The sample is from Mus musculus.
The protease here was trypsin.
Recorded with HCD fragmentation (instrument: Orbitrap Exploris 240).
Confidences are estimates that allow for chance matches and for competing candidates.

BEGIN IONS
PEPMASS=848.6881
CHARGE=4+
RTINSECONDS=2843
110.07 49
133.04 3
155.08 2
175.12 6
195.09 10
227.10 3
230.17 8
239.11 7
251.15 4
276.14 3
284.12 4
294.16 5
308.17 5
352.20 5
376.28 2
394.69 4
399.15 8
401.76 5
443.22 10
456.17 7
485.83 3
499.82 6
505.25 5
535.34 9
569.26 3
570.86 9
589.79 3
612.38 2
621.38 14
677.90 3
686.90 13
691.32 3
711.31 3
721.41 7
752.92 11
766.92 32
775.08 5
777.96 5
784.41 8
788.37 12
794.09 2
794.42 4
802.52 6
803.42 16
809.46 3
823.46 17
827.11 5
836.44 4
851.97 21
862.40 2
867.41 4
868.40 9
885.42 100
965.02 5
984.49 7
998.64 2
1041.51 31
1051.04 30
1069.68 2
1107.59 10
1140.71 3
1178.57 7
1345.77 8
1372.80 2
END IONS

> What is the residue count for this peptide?
29 residues long.

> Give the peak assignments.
[(175.12, "y1 +R"), (505.25, "y4 +C[Carbamidomethyl]AV"), (691.32, "y6 +GE"), (788.37, "y7 +P"), (394.69, "y7++"), (885.42, "y8 +P"), (443.22, "y8++"), (984.49, "y9 +V"), (1041.51, "y10 +G"), (1178.57, "y11 +H"), (589.79, "y11++"), (802.52, "b4"), (401.76, "b4++"), (998.64, "b6 +PV"), (499.82, "b6++"), (1069.68, "b7 +A"), (535.34, "b7++"), (1140.71, "b8 +A"), (570.86, "b8++"), (621.38, "b9++ +T"), (1372.80, "b10 +M"), (686.90, "b10++"), (766.92, "b11++ +C[Carbamidomethyl]"), (823.46, "b12++ +I"), (851.97, "b13++ +G"), (965.02, "b15++ +PE"), (1051.04, "b17++ +GD"), (1107.59, "b18++ +L"), (784.41, "b19+++ +H"), (803.42, "b20+++ +G"), (836.44, "b21+++ +V"), (867.41, "y8-H2O"), (868.40, "y8-NH3"), (612.38, "b9-H2O++"), (677.90, "b10-H2O++"), (155.08, "int(GP)"), (195.09, "int(HG)"), (227.10, "int(PE)"), (251.15, "int(LH)"), (284.12, "int(GPE)"), (294.16, "int(HGV)"), (308.17, "int(LHG)"), (399.15, "int(PEGD)"), (110.07, "H immonium"), (133.04, "C(cam) immonium"), (230.17, "tag ion")]

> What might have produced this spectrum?
[TMT6plex]-ASGK[TMT6plex]PVAATMC[Carbamidomethyl]IGPEGDLHGVPPGEC[Carbamidomethyl]AVR (0.99)

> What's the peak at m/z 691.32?
The ion y6 gives the peak at m/z 691.32; it corresponds to the last 6 residues (GECAVR), charge 1+.

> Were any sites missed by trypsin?
Missed sites: 0.

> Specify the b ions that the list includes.
b4, b6, b7, b8, b9, b10, b11, b12, b13, b15, b17, b18, b19, b20 and b21.

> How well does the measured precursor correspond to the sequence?
Against the calculated m/z of 848.6886, the error is -0.6 ppm.